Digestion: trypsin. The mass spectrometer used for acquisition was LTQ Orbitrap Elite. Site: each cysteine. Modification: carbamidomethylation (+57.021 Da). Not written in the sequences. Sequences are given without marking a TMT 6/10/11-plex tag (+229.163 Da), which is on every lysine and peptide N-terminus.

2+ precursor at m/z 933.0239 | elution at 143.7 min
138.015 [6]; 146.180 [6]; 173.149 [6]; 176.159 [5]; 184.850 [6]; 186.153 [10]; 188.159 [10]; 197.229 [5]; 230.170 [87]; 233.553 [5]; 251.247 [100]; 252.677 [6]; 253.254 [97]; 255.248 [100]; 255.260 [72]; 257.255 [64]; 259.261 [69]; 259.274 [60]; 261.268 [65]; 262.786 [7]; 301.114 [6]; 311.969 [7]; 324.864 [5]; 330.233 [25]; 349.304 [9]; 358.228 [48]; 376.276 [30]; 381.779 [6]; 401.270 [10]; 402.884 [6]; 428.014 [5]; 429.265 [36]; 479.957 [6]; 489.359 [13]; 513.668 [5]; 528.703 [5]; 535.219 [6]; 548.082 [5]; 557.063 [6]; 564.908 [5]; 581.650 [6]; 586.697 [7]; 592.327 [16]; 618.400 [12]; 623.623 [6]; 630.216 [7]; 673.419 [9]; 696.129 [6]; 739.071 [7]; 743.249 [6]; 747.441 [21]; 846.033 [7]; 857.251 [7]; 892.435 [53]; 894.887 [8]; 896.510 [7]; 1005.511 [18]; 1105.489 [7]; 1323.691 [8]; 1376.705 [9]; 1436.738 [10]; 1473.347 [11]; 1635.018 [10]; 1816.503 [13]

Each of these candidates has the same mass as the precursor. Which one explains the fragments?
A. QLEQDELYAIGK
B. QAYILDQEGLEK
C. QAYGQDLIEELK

Option: C; peptide: QAYGQDLIEELK.

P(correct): 0.99
What each peak is:
376.276	y1
489.359	y2
618.400	y3
747.441	y4
358.228	b1
429.265	b2
592.327	b3
892.435	b6
1005.511	b7
1376.705	b10
330.233	a1
401.270	a2
301.114	int GQD
230.170	intact tag